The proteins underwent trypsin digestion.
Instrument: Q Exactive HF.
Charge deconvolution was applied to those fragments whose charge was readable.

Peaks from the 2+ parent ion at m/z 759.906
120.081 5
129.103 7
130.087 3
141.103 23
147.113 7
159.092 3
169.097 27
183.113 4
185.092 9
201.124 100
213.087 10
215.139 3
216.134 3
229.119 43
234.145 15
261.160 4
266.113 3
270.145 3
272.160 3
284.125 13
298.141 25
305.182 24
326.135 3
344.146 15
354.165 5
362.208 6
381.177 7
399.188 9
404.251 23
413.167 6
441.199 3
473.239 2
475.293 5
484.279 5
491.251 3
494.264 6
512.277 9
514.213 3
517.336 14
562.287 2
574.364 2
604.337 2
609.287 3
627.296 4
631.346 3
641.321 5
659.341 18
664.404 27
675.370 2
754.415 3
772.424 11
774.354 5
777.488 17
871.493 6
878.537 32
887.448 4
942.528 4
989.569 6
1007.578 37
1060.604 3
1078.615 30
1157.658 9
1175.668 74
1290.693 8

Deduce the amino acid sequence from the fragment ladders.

The precursor ion (m/z 759.906, charge 2+) has a neutral mass of 1517.797 Da.

Series: y; read from: C-terminus; start: water plus a proton (19.018):
y1 147.113: +128.095 = K
y2 234.145: +87.032 = S
y3 305.182: +71.037 = A
y4 404.251: +99.069 = V
y5 517.336: +113.085 = L/I
y6 664.404: +147.068 = F
y7 777.488: +113.084 = L/I
y8 878.537: +101.049 = T
y9 1007.578: +129.041 = E
y10 1078.615: +71.037 = A
y11 1175.668: +97.053 = P
y12 1290.693: +115.025 = D
What remains between the final y ion and the whole peptide (MH+)? 228.11 = possibly D + L/I, or E + V, or M + P

Start at 1.007 (a proton) and follow the b series from the N-terminus:
b2 229.119: +228.112 = possibly D + L/I, or E + V, or M + P
b3 344.146: +115.027 = D
b4 441.199: +97.053 = P

What the steps support is [228.112 Da]DPAETLFLVASK; they leave the rest open. L = Leu or Ile.

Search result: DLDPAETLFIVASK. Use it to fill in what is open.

Gap 228.112 -> DL (228.111)
The whole peptide comes to 1517.798 Da, against 1517.797 measured.

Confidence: high, 99%
Matched peaks: 147.113 y(1) +K, 234.145 y(2) +S, 305.182 y(3) +A, 404.251 y(4) +V, 517.336 y(5) +I, 664.404 y(6) +F, 777.488 y(7) +L, 878.537 y(8) +T, 1007.578 y(9) +E, 1078.615 y(10) +A, 1175.668 y(11) +P, 1290.693 y(12) +D, 229.119 b(2) +DL, 344.146 b(3) +D, 441.199 b(4) +P, 129.103 y(1)-H2O, 130.087 y(1)-NH3, 216.134 y(2)-H2O, 989.569 y(9)-H2O, 1060.604 y(10)-H2O, 1157.658 y(11)-H2O, 326.135 b(3)-H2O, 201.124 a(2), 141.103 int(PA-CO), 169.097 int(PA), 185.092 int(DP-CO), 213.087 int(DP), 215.139 int(TL), 261.160 int(LF), 284.125 int(DPA), 298.141 int(PAE), 362.208 int(TLF), 399.188 int(PAET), 413.167 int(DPAE), 475.293 int(TLFI), 491.251 int(ETLF), 659.341 int(PAETLF), 120.081 imm(F)